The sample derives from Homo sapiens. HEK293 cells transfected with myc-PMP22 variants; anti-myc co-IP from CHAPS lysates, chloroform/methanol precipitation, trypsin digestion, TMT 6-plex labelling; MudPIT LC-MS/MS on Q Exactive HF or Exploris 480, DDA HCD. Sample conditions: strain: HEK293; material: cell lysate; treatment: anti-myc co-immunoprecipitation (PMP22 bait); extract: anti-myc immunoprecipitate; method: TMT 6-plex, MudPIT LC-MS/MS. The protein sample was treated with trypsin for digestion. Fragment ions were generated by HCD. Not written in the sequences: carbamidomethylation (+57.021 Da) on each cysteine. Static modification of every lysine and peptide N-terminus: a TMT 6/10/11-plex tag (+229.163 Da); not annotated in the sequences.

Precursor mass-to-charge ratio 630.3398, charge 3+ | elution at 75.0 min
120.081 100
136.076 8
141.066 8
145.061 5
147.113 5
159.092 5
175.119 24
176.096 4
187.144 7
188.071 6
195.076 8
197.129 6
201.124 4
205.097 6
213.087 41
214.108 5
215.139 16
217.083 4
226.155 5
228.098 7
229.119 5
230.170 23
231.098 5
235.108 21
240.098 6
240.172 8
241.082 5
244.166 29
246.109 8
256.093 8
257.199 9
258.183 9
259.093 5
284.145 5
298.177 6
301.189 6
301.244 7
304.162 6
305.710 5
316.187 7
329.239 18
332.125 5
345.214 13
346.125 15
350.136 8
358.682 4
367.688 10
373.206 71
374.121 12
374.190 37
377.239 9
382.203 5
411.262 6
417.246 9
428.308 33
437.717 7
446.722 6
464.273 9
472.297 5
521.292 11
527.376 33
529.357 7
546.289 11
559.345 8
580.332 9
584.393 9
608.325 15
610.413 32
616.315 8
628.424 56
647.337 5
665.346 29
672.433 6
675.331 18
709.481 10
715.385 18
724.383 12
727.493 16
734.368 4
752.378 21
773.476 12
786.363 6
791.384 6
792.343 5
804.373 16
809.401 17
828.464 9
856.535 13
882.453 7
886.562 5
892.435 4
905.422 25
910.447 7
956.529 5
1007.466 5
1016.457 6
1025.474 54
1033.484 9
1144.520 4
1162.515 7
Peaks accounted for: 175.119 y1 +R, 304.162 y2 +E, 417.246 y3 +L, 546.289 y4 +E, 675.331 y5 +E, 804.373 y6 +E, 905.422 y7 +T, 1033.484 y8 +Q, 1162.515 y9 +E, 329.239 b1 +V, 428.308 b2 +V, 527.376 b3 +V, 628.424 b4 +T, 727.493 b5 +V, 856.535 b6 +E, 786.363 y6-H2O, 1016.457 y8-NH3, 1144.520 y9-H2O, 610.413 b4-H2O, 709.481 b5-H2O, 301.244 a1, 230.170 cleaved tag
Suggested sequence: VVVTVEQTEEELER
Confidence: secure
Competing matches: none in contention
Mods: only the fixed ones | Formula: C78[13C]4H138N19[15N]O30 | Theoretical neutral mass: 1887.9992 Da | Precursor mass error: -0.9 ppm | Matched intensity: 29% | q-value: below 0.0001 | Organism: Homo sapiens | Observed mass: 1887.998 Da | Order taken from the database: none